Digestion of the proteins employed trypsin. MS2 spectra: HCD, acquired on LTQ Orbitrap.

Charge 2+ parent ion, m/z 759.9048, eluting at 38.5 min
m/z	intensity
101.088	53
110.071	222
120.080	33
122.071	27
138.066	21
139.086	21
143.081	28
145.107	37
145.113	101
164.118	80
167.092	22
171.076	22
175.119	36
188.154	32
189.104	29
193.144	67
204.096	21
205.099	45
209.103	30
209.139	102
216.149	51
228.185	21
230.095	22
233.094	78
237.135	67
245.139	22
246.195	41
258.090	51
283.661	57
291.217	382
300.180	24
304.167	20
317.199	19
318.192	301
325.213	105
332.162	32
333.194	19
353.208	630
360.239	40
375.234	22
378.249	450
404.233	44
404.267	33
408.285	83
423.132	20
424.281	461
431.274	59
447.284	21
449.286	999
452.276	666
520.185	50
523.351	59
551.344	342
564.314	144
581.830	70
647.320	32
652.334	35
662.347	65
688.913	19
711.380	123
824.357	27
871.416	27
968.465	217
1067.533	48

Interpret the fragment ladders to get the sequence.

The precursor at m/z 759.9048 with charge 2+ has a neutral mass of 1517.795 Da.

y ions, from the C-terminus, starting at water plus a proton (19.018):
y1 291.217: +272.199 = K(+144.10)
y2 378.249: +87.032 = S
y3 449.286: +71.037 = A
y4 564.314: +115.028 = D
y5 711.380: +147.066 = F
y6 871.416: +160.036 = C(+57.02)
y7 968.465: +97.049 = P
y8 1067.533: +99.068 = V
Whole peptide (MH+) minus the last y ion: 451.27 = a stretch of undetermined residues

Reading the b ions from the N-terminus, with a proton (1.007) as the start:
b1 216.149: +215.142 = A with the terminal +144.10
b2 353.208: +137.059 = H
b3 452.276: +99.068 = V
b4 551.344: +99.068 = V

[iTRAQ4plex]-AHVVPC[Carbamidomethyl]FDASK[iTRAQ4plex], calculated mass 1517.790 Da, is the peptide that was matched.

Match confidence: 0.99
Ion assignments:
110.071 → H immonium
120.080 → F immonium
188.154 → a1
209.139 → internal HV-28
216.149 → b1
230.095 → internal PC[Carbamidomethyl]-28
237.135 → internal HV
258.090 → internal PC[Carbamidomethyl]
291.217 → y1
325.213 → a2
353.208 → b2
360.239 → y2-18
378.249 → y2
423.132 → internal C[Carbamidomethyl]FD
424.281 → a3
431.274 → y3-18
449.286 → y3
452.276 → b3
520.185 → internal PC[Carbamidomethyl]FD
523.351 → a4
551.344 → b4
564.314 → y4
652.334 → y10^2+
711.380 → y5
871.416 → y6
968.465 → y7
1067.533 → y8